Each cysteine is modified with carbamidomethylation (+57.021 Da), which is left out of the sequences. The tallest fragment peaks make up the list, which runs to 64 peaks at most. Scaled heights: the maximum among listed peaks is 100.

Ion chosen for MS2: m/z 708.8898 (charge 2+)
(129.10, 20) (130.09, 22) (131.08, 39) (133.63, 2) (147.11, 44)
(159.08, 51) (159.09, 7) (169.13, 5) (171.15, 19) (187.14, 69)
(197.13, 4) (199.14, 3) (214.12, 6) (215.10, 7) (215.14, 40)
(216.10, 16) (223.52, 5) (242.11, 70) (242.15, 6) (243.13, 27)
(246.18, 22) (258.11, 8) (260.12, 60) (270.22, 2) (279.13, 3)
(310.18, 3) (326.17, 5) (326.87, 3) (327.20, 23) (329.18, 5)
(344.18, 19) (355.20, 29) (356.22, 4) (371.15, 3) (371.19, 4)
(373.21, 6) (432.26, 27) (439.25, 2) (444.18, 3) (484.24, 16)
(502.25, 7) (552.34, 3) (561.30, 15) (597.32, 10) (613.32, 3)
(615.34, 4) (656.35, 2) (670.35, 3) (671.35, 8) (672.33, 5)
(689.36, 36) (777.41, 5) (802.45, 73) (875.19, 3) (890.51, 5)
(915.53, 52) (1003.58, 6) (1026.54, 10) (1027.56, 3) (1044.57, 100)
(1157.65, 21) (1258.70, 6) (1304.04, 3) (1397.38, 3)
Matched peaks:
m/z 147.11: y(1)
m/z 246.18: y(2)
m/z 432.26: y(3)
m/z 561.30: y(4)
m/z 689.36: y(5)
m/z 802.45: y(6)
m/z 915.53: y(7)
m/z 1044.57: y(8)
m/z 1157.65: y(9)
m/z 1258.70: y(10)
m/z 159.08: b(2)
m/z 260.12: b(3)
m/z 373.21: b(4)
m/z 502.25: b(5)
m/z 615.34: b(6)
m/z 129.10: y(1)-H2O
m/z 130.09: y(1)-NH3
m/z 671.35: y(5)-H2O
m/z 672.33: y(5)-NH3
m/z 242.11: b(3)-H2O
m/z 355.20: b(4)-H2O
m/z 484.24: b(5)-H2O
m/z 597.32: b(6)-H2O
m/z 131.08: a(2)
m/z 187.14: int(TL-CO)
m/z 197.13: int(TL-H2O)
m/z 215.14: int(TL)
m/z 242.15: int(LQ)
m/z 243.13: int(LE)
m/z 258.11: int(QE)
m/z 326.17: int(TLE-H2O)
m/z 344.18: int(TLE)
m/z 356.22: int(LEL)
m/z 371.19: int(LQE)
m/z 444.18: int(QEW)
m/z 159.09: W immonium
Call: SATLELLQEWVK [near certain]
Modified residues: none; Molecular formula: C65H105N15O20; Monoisotopic mass: 1415.7660 Da; Mass error: -0.7 ppm; Matched intensity: 86%; Bond coverage: 10 of 11; Protein's organism: Nitrososphaera viennensis; Observed mass: 1415.765 Da; Stretches of unproven order: S1-A2

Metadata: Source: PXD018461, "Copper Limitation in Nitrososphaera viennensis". Biological source: Nitrososphaera viennensis EN76. Experimental condition: strain: EN76; material: cells; treatment: copper limitation (TETA chelator); time: 13 days; extract: TRIzol protein extract. Cleaved with trypsin. The instrument in this experiment was Q Exactive Plus. The peak lists were processed by MaxQuant, which moves fragments of known charge to their 1+ m/z.